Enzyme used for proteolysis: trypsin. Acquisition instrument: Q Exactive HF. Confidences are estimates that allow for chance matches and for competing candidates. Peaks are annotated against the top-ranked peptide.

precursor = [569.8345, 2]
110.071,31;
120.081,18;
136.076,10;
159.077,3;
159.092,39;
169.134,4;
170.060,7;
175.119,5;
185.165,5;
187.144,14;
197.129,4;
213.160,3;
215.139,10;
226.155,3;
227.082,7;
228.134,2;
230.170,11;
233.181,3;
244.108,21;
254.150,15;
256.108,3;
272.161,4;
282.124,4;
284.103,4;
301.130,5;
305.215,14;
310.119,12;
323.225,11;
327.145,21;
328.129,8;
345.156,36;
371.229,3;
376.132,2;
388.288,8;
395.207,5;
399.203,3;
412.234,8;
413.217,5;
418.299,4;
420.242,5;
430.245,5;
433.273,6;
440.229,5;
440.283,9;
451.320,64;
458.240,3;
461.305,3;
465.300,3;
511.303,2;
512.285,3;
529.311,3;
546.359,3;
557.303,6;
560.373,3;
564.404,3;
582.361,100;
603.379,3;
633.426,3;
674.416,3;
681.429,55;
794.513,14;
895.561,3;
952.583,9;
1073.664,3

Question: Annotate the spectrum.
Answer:
451.320: y1 +K(tmtpro)
582.361: y2 +M
681.429: y3 +V
794.513: y4 +L
895.561: y5 +T
952.583: y6 +G
244.108: b2 +WG
345.156: b3 +T
458.240: b4 +L
557.303: b5 +V
327.145: b3-18
440.229: b4-18
430.245: a4
529.311: a5
159.077: GT internal
185.165: LV-28 internal
187.144: TL-28 internal
197.129: TL-18 internal
213.160: LV internal
215.139: TL internal
254.150: GTL-18 internal
272.161: GTL internal
371.229: GTLV internal
159.092: immonium W
305.215: whole tag

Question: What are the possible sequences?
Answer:
  WGTLVMK(tmtpro) - 99%